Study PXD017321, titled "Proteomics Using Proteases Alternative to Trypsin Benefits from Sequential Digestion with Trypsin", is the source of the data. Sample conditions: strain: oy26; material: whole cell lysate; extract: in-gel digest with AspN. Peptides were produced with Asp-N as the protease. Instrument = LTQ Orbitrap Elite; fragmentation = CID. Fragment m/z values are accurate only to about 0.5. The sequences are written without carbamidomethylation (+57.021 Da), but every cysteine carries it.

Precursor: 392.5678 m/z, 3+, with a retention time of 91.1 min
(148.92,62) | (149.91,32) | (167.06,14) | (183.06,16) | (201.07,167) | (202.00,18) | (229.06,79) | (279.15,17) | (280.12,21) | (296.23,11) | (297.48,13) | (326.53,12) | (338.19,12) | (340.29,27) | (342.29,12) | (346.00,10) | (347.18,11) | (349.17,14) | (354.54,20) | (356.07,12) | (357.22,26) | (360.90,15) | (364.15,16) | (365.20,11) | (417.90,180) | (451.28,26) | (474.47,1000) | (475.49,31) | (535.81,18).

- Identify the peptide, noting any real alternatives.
  DLLNRLLRY - 99%

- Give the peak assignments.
  201.07 is a2, 229.06 is b2, 417.90 is y6^2, 451.28 is y3, 474.47 is y7^2